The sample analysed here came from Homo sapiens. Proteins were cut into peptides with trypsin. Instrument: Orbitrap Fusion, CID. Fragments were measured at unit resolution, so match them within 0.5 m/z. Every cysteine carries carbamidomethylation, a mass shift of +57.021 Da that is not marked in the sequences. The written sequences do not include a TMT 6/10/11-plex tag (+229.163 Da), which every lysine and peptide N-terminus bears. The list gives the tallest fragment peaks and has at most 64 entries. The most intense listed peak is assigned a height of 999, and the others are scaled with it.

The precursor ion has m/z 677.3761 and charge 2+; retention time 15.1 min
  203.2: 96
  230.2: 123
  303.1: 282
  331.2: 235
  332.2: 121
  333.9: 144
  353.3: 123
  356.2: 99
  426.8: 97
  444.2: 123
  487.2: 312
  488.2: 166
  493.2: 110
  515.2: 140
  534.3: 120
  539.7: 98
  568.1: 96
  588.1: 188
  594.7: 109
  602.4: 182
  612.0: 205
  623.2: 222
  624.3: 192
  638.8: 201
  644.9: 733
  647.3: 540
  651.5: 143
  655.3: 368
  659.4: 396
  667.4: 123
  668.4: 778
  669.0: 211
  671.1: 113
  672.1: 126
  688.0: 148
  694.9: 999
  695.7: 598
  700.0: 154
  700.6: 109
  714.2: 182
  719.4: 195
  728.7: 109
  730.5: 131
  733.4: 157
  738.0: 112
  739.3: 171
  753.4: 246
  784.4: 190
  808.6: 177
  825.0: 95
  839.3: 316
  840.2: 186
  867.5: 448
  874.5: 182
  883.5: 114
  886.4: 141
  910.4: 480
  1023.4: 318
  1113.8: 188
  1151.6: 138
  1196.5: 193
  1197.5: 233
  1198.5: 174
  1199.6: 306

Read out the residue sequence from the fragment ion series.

The precursor is at m/z 677.3761, its charge is 2+, and its neutral mass is 1352.738 Da.

The y-ion series, read from the C-terminus, with a start of 19.018 (water plus a proton):
y? 487.2: +468.2 = a stretch of undetermined residues
y? 839.3: +352.1 = a stretch of undetermined residues
y? 910.4: +71.1 = A
y? 1023.4: +113.0 = L/I
Mass difference, last y ion to MH+: 330.3 = T with the terminal +229.16

In the b series, reading runs from the N-terminus and begins at a proton (1.007):
b1 331.2: +330.2 = T with the terminal +229.16
b2 444.2: +113.0 = L/I
b3 515.2: +71.0 = A
b4 602.4: +87.2 = S
b5 730.5: +128.1 = Q
b6 867.5: +137.0 = H
What remains between the final b ion and the whole peptide (MH+, less water)? 468.2 = a stretch of undetermined residues

What the steps support is TLASQH(468.2 Da); they leave the rest open. Each L may be isoleucine.

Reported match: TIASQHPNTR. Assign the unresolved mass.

PNTR accounts for the 468.2 gap (calc. 468.244).
Whole peptide: calculated 1352.736 Da, measured 1352.738.

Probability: 98%
Fragment assignments: 303.1: a1 | 331.2: b1 | 444.2: b2 | 487.2: y4 | 515.2: b3 | 602.4: b4 | 668.4: precursor-18^2+ | 730.5: b5 | 839.3: y7 | 840.2: y7 13C | 867.5: b6 | 910.4: y8 | 1023.4: y9 | 1151.6: a9